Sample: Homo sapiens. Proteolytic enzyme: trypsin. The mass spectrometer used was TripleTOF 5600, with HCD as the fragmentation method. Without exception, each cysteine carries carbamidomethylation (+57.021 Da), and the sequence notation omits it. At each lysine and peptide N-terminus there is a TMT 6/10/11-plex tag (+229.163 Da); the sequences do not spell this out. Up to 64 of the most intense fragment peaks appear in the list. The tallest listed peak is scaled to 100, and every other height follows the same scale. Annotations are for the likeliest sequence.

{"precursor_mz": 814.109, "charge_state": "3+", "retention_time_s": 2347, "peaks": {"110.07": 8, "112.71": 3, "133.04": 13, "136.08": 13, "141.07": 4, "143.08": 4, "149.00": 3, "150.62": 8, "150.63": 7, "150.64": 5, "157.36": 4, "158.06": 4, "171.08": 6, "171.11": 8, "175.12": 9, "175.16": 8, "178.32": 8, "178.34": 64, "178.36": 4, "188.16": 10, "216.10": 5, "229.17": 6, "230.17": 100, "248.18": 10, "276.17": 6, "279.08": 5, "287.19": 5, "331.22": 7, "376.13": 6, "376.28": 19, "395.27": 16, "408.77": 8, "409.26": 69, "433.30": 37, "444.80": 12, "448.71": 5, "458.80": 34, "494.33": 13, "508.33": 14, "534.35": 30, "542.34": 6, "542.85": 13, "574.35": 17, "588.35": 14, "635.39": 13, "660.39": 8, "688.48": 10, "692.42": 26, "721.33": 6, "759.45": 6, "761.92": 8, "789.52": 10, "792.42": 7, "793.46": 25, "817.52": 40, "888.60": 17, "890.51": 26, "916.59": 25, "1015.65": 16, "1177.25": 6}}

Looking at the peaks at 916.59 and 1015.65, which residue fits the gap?
The residue matching the gap of 99.06 is valine (V), residue mass 99.07.

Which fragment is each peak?
m/z 376.28: y1+ +K
m/z 433.30: y2+ +G
m/z 534.35: y3+ +T
m/z 635.39: y4+ +T
m/z 692.42: y5+ +G
m/z 793.46: y6+ +T
m/z 890.51: y7+ +P
m/z 331.22: b1+ +T
m/z 688.48: b2+ +K
m/z 817.52: b3+ +E
m/z 409.26: b3++
m/z 916.59: b4+ +V
m/z 458.80: b4++
m/z 1015.65: b5+ +V
m/z 508.33: b5++
m/z 588.35: b6++ +C
m/z 789.52: a3+
m/z 888.60: a4+
m/z 216.10: int. TN
m/z 376.13: int. CTN
m/z 133.04: imm. C(cam)
m/z 230.17: intact tag

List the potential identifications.
TKEVVCTNCPTGTTGK
Chance of being right: 0.99
Close rivals: n/a

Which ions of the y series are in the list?
y1, y2, y3, y4, y5, y6 and y7.

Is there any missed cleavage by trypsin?
1 missed, following K2.